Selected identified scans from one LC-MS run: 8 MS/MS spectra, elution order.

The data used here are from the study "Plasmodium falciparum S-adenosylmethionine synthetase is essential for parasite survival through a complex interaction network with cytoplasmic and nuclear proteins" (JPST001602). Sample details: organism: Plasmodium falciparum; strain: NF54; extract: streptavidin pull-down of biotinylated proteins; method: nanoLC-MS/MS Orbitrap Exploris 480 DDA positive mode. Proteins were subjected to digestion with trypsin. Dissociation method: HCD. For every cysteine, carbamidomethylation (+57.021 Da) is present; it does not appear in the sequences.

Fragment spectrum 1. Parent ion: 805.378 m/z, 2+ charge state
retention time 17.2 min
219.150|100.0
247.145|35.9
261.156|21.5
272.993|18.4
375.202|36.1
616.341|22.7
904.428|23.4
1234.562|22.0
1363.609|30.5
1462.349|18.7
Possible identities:
  FVENDTSSNQLNNK - 0.90
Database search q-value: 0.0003
Peak identities: 219.150 -> a2, 247.145 -> b2, 261.156 -> y2, 375.202 -> y3, 616.341 -> y5, 1234.562 -> y11, 1363.609 -> y12

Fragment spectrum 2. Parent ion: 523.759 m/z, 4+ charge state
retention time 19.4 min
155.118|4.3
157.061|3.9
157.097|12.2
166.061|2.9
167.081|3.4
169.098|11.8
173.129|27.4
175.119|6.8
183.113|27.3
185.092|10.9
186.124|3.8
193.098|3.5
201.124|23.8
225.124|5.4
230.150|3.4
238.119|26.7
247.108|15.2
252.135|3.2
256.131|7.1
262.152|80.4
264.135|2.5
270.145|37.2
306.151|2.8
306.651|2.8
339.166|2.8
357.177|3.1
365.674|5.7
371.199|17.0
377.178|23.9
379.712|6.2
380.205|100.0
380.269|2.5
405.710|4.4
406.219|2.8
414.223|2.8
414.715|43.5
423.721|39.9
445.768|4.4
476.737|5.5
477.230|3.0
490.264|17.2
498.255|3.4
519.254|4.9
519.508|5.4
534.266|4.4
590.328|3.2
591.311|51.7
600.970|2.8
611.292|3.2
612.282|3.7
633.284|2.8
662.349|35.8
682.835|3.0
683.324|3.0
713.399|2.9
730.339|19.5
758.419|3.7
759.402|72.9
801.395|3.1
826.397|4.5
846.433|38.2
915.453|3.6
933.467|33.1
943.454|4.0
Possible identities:
  QYSIHVNQYTKPDENQK - 0.90
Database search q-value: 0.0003
Peak identities: 264.135 -> a2, 306.151 -> b5-H2O++, 365.674 -> y6++, 476.737 -> b8-H2O++, 477.230 -> b8-NH3++, 519.254 -> prec-H2O++++, 519.508 -> prec-NH3++++, 534.266 -> y13+++, 600.970 -> y15+++, 611.292 -> b5-H2O, 612.282 -> b5-NH3, 633.284 -> y5, 682.835 -> y11++, 730.339 -> y6

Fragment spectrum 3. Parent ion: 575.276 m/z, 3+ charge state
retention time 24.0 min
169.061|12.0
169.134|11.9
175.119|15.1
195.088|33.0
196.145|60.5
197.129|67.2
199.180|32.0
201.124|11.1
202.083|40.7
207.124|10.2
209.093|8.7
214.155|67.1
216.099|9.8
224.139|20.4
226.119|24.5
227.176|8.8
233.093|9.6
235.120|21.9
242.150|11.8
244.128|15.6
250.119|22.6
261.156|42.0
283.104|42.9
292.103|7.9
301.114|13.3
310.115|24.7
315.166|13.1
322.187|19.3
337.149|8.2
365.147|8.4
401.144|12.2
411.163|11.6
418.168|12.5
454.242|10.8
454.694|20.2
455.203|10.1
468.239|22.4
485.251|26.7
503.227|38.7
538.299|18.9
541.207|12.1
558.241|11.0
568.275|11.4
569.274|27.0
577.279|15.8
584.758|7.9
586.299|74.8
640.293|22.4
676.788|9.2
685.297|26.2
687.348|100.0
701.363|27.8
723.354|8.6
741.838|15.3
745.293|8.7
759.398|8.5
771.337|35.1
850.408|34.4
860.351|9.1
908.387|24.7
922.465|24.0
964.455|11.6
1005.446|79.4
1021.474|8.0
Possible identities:
  QILSNYPHMSYENK - 0.99
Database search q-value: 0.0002
Peak identities: 214.155 -> a2, 224.139 -> b2-H2O, 242.150 -> b2, 244.128 -> y2-NH3, 261.156 -> y2, 315.166 -> internal LSN, 365.147 -> internal SNY, 468.239 -> b8-H2O++, 503.227 -> y8++, 538.299 -> b5-H2O, 569.274 -> prec-H2O+++, 577.279 -> b10-H2O++, 584.758 -> y9++, 640.293 -> y5, 676.788 -> y11-NH3++, 685.297 -> y11++, 701.363 -> b6-H2O, 741.838 -> y12++, 745.293 -> internal PHMSYE, 771.337 -> y6, 908.387 -> y7, 1005.446 -> y8
Probably co-isolated: EGNYTTYFR (2+, m/z 575.76): 175.119 -> y1, 301.114 -> b3, 322.187 -> y2, 485.251 -> y3, 586.299 -> y4, 687.348 -> y5, 850.408 -> y6, 964.455 -> y7, 1021.474 -> y8

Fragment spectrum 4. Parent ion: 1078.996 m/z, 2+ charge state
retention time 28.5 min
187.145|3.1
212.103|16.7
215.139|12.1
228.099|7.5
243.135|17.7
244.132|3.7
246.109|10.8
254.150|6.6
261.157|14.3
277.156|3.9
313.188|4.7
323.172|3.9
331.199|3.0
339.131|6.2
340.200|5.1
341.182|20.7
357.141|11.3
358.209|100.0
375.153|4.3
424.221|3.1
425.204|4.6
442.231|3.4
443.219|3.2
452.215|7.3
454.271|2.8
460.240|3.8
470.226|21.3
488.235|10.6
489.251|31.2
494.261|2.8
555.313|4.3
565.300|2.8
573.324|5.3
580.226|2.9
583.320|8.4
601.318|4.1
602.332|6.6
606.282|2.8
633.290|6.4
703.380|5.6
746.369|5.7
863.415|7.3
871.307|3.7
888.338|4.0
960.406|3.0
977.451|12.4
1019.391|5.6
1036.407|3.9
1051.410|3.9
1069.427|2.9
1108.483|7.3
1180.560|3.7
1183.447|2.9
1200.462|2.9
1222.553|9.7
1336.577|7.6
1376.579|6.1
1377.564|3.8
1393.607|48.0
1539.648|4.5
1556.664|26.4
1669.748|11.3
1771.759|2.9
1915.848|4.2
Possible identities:
  IESGTLYGNNMNCTLMPNK - 0.99
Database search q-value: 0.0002
Peak identities: 212.103 -> internal PN, 215.139 -> a2, 228.099 -> internal SGT-H2O, 243.135 -> b2, 244.132 -> y2-NH3, 246.109 -> internal SGT, 261.157 -> y2, 277.156 -> internal LY, 340.200 -> y3-H2O, 341.182 -> y3-NH3, 358.209 -> y3, 375.153 -> internal ESGT, 460.240 -> a5, 470.226 -> b5-H2O, 488.235 -> b5, 489.251 -> y4, 573.324 -> a6, 583.320 -> b6-H2O, 601.318 -> b6, 602.332 -> y5, 703.380 -> y6, 746.369 -> b7-H2O, 863.415 -> y7, 977.451 -> y8, 1108.483 -> y9, 1222.553 -> y10, 1336.577 -> y11, 1376.579 -> y12-NH3, 1393.607 -> y12, 1539.648 -> y13-NH3, 1556.664 -> y13, 1669.748 -> y14

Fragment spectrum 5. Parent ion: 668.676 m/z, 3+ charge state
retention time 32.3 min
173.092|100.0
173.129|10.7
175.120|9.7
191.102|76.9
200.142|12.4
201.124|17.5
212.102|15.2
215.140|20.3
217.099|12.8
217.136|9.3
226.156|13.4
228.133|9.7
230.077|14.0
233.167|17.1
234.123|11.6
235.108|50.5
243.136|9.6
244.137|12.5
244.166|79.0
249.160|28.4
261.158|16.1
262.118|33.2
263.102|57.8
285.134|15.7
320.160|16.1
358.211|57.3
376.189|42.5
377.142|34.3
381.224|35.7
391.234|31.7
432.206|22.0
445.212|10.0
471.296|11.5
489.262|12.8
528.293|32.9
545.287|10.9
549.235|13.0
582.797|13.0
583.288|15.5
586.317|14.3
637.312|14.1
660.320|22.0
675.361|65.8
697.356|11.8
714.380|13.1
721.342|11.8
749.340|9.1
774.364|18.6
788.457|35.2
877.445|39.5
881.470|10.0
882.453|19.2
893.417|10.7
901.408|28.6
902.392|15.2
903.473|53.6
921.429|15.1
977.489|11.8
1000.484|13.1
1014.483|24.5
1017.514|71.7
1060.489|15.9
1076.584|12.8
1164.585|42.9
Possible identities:
  IEDNKWDIIYQDLPNK - 0.99
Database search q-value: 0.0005
Peak identities: 215.140 -> a2, 243.136 -> b2, 261.158 -> y2, 358.211 -> y3, 471.296 -> y4, 586.317 -> y5, 637.312 -> b10-NH3++, 697.356 -> y6-NH3, 714.380 -> y6, 877.445 -> y7, 901.408 -> b7, 1014.483 -> b8
Probably co-isolated: TAFNDIFFHPK (2+, m/z 668.84): 173.092 -> b2, 244.166 -> y2, 320.160 -> b3, 381.224 -> y3, 528.293 -> y4, 549.235 -> b5, 675.361 -> y5, 903.473 -> y7, 1017.514 -> y8, 1164.585 -> y9

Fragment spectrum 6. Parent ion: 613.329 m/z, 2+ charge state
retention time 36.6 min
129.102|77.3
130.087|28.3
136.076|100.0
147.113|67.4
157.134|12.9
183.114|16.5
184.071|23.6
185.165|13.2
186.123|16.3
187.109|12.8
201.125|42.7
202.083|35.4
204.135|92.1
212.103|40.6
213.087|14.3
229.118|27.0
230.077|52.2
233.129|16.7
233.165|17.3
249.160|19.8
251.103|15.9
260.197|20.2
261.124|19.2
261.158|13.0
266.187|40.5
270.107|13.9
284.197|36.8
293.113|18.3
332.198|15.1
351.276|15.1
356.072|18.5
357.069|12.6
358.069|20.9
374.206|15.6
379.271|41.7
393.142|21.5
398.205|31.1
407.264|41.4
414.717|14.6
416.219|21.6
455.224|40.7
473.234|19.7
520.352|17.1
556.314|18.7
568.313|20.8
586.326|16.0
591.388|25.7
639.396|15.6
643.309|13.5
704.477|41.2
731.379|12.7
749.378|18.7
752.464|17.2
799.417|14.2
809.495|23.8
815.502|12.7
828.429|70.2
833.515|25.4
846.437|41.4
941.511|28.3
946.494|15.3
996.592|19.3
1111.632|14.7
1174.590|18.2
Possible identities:
  NDYELAIFIK - 0.99
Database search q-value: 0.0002
Peak identities: 129.102 -> y1-H2O, 130.087 -> y1-NH3, 136.076 -> Imm-Y, 147.113 -> y1, 202.083 -> a2, 230.077 -> b2, 260.197 -> y2, 332.198 -> internal AIF, 393.142 -> b3, 407.264 -> y3, 520.352 -> y4, 556.314 -> y9++, 591.388 -> y5, 704.477 -> y6, 815.502 -> y7-H2O, 833.515 -> y7, 996.592 -> y8

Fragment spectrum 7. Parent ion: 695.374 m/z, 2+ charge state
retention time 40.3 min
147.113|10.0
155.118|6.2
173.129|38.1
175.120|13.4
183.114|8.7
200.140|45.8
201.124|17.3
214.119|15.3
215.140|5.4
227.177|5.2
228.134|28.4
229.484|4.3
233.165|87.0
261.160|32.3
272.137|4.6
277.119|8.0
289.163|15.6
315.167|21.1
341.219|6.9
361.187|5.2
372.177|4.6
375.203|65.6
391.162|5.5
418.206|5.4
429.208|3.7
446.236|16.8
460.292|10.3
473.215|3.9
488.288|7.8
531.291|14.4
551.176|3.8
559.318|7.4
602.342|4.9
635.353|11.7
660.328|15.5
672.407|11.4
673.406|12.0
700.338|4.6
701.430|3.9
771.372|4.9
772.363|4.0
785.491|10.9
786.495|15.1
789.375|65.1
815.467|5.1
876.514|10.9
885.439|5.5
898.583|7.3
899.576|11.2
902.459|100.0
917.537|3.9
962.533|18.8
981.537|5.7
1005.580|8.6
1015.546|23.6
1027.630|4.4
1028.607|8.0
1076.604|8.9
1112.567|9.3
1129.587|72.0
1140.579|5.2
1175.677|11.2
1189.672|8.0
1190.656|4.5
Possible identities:
  FINIIEEIENR - 0.99
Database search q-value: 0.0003
Peak identities: 175.120 -> y1, 200.140 -> internal IN-CO, 227.177 -> internal II, 228.134 -> internal IN, 233.165 -> a2, 261.160 -> b2, 272.137 -> y2-NH3, 289.163 -> y2, 341.219 -> internal INI, 372.177 -> internal IEE, 375.203 -> b3, 418.206 -> y3, 460.292 -> a4, 488.288 -> b4, 531.291 -> y4, 660.328 -> y5, 771.372 -> y6-H2O, 789.375 -> y6, 885.439 -> y7-NH3, 902.459 -> y7, 1015.546 -> y8, 1112.567 -> y9-NH3, 1129.587 -> y9

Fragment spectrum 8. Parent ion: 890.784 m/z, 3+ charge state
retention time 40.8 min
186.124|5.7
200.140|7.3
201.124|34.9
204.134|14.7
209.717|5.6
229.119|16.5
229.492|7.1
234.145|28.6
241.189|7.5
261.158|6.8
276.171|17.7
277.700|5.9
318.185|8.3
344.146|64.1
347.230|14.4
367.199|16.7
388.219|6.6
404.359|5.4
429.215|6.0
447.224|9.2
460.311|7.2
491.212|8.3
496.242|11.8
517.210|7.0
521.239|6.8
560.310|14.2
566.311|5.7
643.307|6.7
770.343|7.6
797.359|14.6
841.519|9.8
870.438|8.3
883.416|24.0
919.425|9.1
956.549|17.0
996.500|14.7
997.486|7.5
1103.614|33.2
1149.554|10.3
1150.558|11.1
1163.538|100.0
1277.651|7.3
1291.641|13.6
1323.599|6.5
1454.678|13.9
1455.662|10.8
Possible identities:
  KTDDYFIIDDNNIFDNGPIIISK - 0.90
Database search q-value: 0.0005
Peak identities: 234.145 -> y2, 347.230 -> y3, 460.311 -> y4, 770.343 -> b6, 841.519 -> y8, 883.416 -> b7, 956.549 -> y9, 996.500 -> b8, 1103.614 -> y10, 1323.599 -> b11-NH3
Probably co-isolated: DIDFKPFFEFEYGK (2+, m/z 891.43): 204.134 -> y2, 229.119 -> b2, 344.146 -> b3, 367.199 -> y3, 491.212 -> b4, 496.242 -> y4, 643.307 -> y5, 919.425 -> y7, 1163.538 -> y9, 1291.641 -> y10